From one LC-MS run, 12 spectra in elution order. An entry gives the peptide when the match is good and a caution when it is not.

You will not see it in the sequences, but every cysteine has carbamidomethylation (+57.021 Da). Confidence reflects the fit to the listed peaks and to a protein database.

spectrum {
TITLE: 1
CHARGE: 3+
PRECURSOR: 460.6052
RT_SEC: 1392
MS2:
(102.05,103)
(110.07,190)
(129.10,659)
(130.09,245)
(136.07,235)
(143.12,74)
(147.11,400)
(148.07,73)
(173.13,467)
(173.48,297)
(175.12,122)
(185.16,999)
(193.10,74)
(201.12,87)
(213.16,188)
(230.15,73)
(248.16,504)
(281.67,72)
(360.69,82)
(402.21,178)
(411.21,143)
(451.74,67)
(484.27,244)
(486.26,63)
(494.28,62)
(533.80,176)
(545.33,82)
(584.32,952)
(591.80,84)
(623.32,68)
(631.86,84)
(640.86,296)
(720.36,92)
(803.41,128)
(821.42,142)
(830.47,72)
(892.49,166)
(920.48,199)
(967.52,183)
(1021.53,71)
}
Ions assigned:
- y1, 147.11
- y2, 248.16
- y5, 545.33
- y7, 830.47
- y8, 967.52
- y8++, 484.27
- y9++, 533.80
- y10++, 584.32
- y11++, 640.86
- b2, 213.16
- y1-H2O, 129.10
- y1-NH3, 130.09
- y2-H2O, 230.15
- y11-H2O++, 631.86
- a2, 185.16
- int(TV-CO), 173.13
- int(TV), 201.12
- int(TVHR), 494.28
- imm. E, 102.05
- imm. H, 110.07
Call: VITVHREPTVTK
ID confidence: 99%
Modifications: none | Elemental formula: C61H106N18O18 | Monoisotopic mass: 1378.7932 Da | Explained intensity: 71% | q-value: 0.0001

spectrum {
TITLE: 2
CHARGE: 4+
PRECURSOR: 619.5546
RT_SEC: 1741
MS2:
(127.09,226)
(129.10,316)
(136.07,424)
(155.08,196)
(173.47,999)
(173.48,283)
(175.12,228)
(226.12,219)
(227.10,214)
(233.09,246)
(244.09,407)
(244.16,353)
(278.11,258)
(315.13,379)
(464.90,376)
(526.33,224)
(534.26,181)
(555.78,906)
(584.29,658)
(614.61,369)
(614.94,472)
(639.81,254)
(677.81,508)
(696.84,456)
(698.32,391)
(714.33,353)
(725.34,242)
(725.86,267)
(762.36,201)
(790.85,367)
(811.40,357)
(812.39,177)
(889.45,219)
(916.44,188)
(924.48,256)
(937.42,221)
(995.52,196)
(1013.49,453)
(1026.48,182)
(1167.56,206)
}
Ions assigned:
- y1, 175.12
- y7, 762.36
- y9, 916.44
- y10, 1013.49
- y11++, 555.78
- y12, 1167.56
- y12++, 584.29
- y14++, 696.84
- y14+++, 464.90
- b3, 244.09
- b8, 714.33
- b12, 1026.48
- y13-NH3++, 639.81
- b11-H2O, 937.42
- int(PG-CO), 127.09
- int(PG), 155.08
- int(PQ), 226.12
- int(EP), 227.10
Call: GDAGVKGEPGSAGPQGPPGPSGEEGKR
ID confidence: 90%
Modifications: none | Elemental formula: C102H163N33O39 | Monoisotopic mass: 2474.1786 Da | Explained intensity: 44% | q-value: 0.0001

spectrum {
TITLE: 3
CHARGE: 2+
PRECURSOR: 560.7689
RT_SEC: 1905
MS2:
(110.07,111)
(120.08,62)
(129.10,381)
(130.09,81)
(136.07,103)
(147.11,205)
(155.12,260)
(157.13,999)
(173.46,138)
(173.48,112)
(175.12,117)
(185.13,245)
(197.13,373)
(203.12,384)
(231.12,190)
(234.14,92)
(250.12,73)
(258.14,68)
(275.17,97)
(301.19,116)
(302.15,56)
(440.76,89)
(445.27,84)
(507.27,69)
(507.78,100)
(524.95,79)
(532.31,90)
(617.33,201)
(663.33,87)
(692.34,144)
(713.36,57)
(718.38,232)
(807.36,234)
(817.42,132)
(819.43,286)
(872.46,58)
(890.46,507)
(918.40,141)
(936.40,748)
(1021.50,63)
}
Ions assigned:
- y1, 147.11
- y2, 275.17
- y4, 445.27
- y5, 532.31
- y6, 692.34
- y7, 807.36
- y8, 936.40
- b2, 185.13
- y1-H2O, 129.10
- y1-NH3, 130.09
- y2-NH3, 258.14
- y8-H2O, 918.40
- a2, 157.13
Call: AIEDCSGLQK
ID confidence: 99%
Modifications: only the fixed ones | Elemental formula: C45H77N13O18S | Monoisotopic mass: 1119.5230 Da | Explained intensity: 46% | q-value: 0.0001

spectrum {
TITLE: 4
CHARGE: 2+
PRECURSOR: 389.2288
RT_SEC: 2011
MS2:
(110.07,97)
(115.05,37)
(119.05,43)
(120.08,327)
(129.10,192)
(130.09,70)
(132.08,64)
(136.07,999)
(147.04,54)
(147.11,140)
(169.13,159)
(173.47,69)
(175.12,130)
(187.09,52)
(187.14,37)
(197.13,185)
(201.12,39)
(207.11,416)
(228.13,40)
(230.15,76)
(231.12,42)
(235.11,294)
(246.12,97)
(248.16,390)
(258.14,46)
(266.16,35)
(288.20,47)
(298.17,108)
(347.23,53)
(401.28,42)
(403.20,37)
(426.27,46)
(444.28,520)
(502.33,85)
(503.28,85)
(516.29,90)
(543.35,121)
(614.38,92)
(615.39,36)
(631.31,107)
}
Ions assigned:
- y1, 147.11
- y2, 248.16
- y3, 347.23
- y4, 444.28
- y5, 543.35
- y6, 614.38
- b2, 235.11
- y1-H2O, 129.10
- y1-NH3, 130.09
- y2-H2O, 230.15
- y4-H2O, 426.27
- a2, 207.11
- int(VP-CO), 169.13
- int(VP), 197.13
- int(VT), 201.12
- int(PVT), 298.17
- imm. Y, 136.07
Call: YAVPVTK
ID confidence: 99%
Modifications: none | Elemental formula: C37H60N8O10 | Monoisotopic mass: 776.4432 Da | Explained intensity: 70% | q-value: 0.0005

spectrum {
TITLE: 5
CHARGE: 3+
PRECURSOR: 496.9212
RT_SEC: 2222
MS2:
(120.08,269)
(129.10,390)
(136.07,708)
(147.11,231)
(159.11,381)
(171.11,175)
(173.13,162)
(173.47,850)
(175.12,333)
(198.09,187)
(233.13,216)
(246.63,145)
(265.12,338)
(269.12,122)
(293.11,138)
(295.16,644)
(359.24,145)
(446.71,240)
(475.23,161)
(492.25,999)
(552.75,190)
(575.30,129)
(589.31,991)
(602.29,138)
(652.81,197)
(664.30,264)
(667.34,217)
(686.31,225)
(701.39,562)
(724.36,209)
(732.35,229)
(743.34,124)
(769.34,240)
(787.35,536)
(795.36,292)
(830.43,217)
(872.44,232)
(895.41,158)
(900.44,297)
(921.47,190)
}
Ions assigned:
- y1, 175.12
- y4, 492.25
- y4++, 246.63
- y5, 589.31
- y5++, 295.16
- b6, 686.31
- b7, 787.35
- b8, 900.44
- b7-H2O, 769.34
- a2, 129.10
- a8, 872.44
- imm. Y, 136.07
Call: VGEREDTLPPGYR
ID confidence: 90%
Modifications: none | Elemental formula: C64H101N19O22 | Monoisotopic mass: 1487.7369 Da | Explained intensity: 46% | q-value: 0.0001

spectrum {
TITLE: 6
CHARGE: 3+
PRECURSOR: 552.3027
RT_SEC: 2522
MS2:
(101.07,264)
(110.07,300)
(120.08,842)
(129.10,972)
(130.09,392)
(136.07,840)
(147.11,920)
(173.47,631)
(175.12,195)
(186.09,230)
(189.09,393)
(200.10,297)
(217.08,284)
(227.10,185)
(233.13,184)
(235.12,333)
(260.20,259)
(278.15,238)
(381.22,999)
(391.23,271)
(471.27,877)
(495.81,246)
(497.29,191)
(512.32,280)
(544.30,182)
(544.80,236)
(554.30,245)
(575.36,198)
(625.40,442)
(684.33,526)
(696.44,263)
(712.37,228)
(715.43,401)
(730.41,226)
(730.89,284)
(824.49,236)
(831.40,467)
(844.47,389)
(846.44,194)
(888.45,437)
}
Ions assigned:
- y1, 147.11
- y3, 381.22
- y6, 684.33
- y7, 831.40
- b5, 512.32
- b6, 625.40
- b7, 696.44
- b8, 824.49
- y1-H2O, 129.10
- y1-NH3, 130.09
- imm. Q, 101.07
- imm. H, 110.07
- imm. F, 120.08
Call: KVQVGLAQFSTDPHK
ID confidence: 99%
Modifications: none | Elemental formula: C74H119N21O22 | Monoisotopic mass: 1653.8839 Da | Explained intensity: 44% | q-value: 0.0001

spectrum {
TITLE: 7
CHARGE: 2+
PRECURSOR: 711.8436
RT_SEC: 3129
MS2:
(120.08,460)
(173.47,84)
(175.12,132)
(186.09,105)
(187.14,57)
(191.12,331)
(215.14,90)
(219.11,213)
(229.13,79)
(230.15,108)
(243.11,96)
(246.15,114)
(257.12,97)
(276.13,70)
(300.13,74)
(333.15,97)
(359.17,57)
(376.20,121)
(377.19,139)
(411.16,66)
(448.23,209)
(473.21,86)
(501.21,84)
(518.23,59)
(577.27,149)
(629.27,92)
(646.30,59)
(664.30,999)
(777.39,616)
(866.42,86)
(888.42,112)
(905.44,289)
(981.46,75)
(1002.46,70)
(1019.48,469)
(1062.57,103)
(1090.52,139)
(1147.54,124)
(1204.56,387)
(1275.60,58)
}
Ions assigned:
- y1, 175.12
- y2, 246.15
- y3, 377.19
- y4, 448.23
- y5, 577.27
- y6, 664.30
- y7, 777.39
- y8, 905.44
- y9, 1019.48
- y10, 1090.52
- y11, 1147.54
- y12, 1204.56
- y13, 1275.60
- b2, 219.11
- b3, 276.13
- b4, 333.15
- b6, 518.23
- y2-NH3, 229.13
- y8-NH3, 888.42
- y9-NH3, 1002.46
- b6-NH3, 501.21
- b7-NH3, 629.27
- a2, 191.12
- int(AN), 186.09
- int(NQ), 243.11
- int(AGGA), 257.12
- int(GGAN), 300.13
- imm. F, 120.08
Call: FAGGANQISEAMAR
ID confidence: 99%
Modifications: none | Elemental formula: C59H95N19O20S | Monoisotopic mass: 1421.6721 Da | Explained intensity: 86% | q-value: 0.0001

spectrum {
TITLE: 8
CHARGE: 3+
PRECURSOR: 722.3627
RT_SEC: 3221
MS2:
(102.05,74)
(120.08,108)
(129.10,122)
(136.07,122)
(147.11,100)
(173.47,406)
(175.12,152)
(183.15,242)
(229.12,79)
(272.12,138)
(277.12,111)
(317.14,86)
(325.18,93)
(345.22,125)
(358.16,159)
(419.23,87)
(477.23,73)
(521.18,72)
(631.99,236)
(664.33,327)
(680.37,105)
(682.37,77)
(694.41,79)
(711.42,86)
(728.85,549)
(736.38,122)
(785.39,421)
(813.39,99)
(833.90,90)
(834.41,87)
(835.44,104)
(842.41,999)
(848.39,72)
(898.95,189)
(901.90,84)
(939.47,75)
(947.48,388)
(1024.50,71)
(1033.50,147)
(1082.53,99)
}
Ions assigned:
- y1, 175.12
- y6, 711.42
- y12++, 664.33
- y13++, 728.85
- y14++, 785.39
- y15++, 842.41
- y16++, 898.95
- y17++, 947.48
- y17+++, 631.99
- y19++, 1033.50
- b3, 272.12
- y15-NH3++, 833.90
- y19-H2O++, 1024.50
- a2, 129.10
- int(PIN), 325.18
- imm. E, 102.05
Call: VGDPINLECQAAGEPRPSVR
ID confidence: 90%
Modifications: only the fixed ones | Elemental formula: C90H149N29O31S | Monoisotopic mass: 2164.0695 Da | Explained intensity: 60% | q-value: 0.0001

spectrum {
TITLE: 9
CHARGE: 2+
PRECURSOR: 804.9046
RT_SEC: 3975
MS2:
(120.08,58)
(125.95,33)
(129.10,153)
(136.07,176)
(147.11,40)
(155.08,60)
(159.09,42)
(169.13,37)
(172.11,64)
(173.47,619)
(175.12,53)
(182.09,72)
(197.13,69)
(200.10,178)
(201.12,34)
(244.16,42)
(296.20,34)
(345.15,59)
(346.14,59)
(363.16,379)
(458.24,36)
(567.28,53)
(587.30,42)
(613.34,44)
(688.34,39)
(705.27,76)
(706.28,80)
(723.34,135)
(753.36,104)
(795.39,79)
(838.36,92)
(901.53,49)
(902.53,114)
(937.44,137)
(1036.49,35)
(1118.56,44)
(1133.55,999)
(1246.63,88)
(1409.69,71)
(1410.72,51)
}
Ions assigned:
- y1, 147.11
- y10, 1246.63
- b4, 363.16
- b10, 1133.55
- b10++, 567.28
- y1-H2O, 129.10
- b4-H2O, 345.15
- b5-H2O, 458.24
- b13-NH3++, 723.34
- int(SL), 201.12
- imm. F, 120.08
- imm. W, 159.09
Call: GAFSLSIRDWDDVK
ID confidence: 60%
Lower-ranked matches: another sequence or form 40%

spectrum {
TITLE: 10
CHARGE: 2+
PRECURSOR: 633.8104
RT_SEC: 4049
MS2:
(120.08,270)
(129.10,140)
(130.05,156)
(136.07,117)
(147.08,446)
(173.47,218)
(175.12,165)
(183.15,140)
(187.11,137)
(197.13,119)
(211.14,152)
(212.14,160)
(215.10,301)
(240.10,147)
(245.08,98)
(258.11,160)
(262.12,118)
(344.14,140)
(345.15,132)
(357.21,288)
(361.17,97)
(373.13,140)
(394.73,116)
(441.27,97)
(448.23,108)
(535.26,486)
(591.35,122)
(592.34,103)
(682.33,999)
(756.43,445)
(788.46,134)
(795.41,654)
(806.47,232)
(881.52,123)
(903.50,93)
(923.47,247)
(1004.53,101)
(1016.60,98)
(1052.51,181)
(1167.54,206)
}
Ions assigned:
- y1, 175.12
- y3, 448.23
- y4, 535.26
- y5, 682.33
- y6, 795.41
- y7, 923.47
- y8, 1052.51
- y9, 1167.54
- b2, 215.10
- b3, 344.14
- a2, 187.11
- int(EQ-H2O), 240.10
- int(DE), 245.08
- int(EQ), 258.11
- int(DEQ), 373.13
- imm. F, 120.08
Call: VDEQLFSCLR
ID confidence: 99%
Modifications: only the fixed ones | Elemental formula: C54H87N15O18S | Monoisotopic mass: 1265.6074 Da | Explained intensity: 53% | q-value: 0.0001

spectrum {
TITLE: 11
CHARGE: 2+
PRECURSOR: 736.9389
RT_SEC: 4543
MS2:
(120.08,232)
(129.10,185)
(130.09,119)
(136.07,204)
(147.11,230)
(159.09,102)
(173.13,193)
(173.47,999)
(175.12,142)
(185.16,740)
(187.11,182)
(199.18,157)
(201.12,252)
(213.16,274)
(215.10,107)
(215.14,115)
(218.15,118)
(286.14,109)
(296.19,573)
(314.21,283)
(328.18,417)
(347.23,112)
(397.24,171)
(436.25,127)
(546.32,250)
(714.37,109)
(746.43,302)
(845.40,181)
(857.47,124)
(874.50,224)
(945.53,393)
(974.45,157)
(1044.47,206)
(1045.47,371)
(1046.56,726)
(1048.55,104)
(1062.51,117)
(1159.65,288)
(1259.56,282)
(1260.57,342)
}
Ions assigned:
- y1, 147.11
- y3, 347.23
- y6, 546.32
- y8, 746.43
- y9, 874.50
- y10, 945.53
- y11, 1046.56
- y12, 1159.65
- b2, 201.12
- b3, 314.21
- y1-H2O, 129.10
- y1-NH3, 130.09
- y9-NH3, 857.47
- b3-H2O, 296.19
- a2, 173.13
Call: LSLLTAQSLGAASLK
ID confidence: 99%
Modifications: none | Elemental formula: C65H117N17O21 | Monoisotopic mass: 1471.8610 Da | Explained intensity: 41% | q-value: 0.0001

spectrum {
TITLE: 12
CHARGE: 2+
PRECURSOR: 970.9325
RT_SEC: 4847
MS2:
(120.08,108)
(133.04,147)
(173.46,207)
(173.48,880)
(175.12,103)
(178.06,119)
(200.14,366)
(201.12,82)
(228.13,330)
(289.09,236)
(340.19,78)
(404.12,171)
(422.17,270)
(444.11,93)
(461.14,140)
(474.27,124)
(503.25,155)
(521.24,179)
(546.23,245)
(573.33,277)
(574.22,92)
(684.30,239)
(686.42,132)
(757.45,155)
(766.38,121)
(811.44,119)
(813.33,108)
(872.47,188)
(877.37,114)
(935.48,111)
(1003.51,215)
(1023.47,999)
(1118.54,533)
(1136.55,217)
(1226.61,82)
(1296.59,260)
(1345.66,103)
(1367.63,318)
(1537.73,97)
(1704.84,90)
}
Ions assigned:
- y3, 422.17
- y4, 521.24
- y5, 684.30
- y6, 813.33
- y8, 1023.47
- y9, 1136.55
- y10, 1296.59
- y11, 1367.63
- y13, 1537.73
- b2, 289.09
- b3, 404.12
- b4, 461.14
- b5, 574.22
- y8-H2O++, 503.25
- y9-H2O, 1118.54
- b4-NH3, 444.11
- a1, 133.04
- a5, 546.23
- int(PLE), 340.19
Call: CQDGLACIPLEYVCDK
ID confidence: 99%
Modifications: only the fixed ones | Elemental formula: C81H129N21O28S3 | Monoisotopic mass: 1939.8478 Da | Explained intensity: 53% | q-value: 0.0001

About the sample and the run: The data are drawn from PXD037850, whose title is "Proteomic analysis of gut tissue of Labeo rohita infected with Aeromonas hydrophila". The sample was obtained from Labeo rohita. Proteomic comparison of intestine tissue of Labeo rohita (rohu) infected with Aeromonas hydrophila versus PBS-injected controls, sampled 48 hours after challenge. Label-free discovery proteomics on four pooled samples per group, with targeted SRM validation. Recorded for this sample: material: intestine tissue; treatment: vehicle (PBS injection); time: 48 hours post infection. Protein cleavage by trypsin. Spectra were recorded on Orbitrap Fusion using HCD fragmentation.